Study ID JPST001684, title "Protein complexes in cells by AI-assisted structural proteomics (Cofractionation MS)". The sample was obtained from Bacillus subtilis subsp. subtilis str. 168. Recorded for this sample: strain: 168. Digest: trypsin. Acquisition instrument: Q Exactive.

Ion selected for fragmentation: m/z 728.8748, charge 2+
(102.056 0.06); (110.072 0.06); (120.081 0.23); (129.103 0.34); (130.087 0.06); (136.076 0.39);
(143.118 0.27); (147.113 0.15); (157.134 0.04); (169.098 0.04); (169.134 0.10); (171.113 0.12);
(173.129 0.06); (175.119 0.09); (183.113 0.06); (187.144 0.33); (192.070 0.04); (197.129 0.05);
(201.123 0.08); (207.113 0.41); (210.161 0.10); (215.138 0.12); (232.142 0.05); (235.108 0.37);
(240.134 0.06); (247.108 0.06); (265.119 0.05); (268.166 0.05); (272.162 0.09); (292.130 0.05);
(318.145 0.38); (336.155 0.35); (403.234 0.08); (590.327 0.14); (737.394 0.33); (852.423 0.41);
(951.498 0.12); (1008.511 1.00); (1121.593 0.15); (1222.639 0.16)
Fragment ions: 175.12 [y1] | 232.14 [y2] | 590.33 [y6] | 737.39 [y7] | 852.42 [y8] | 951.50 [y9] | 1008.51 [y10] | 1121.59 [y11] | 1222.64 [y12] | 235.11 [b2] | 336.16 [b3] | 318.15 [b3-H2O] | 207.11 [a2] | 143.12 [internal IG-CO] | 171.11 [internal IG] | 173.13 [internal LS-CO] | 183.11 [internal LS-H2O] | 187.14 [internal TI-CO] | 197.13 [internal TI-H2O] | 201.12 [internal LS] | 215.14 [internal TI] | 247.11 [internal YT-H2O] | 265.12 [internal YT] | 272.16 [internal TIG] | 120.08 [imm(F)] | 136.08 [imm(Y)]
Sequence: AYTIGVDFGTLSGR (very strong)
Chemical formula: C65H101N17O21
Explained intensity: 83%
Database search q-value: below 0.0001
Species: Bacillus subtilis
Residues the ladder does not order: A1-Y2, G9-S12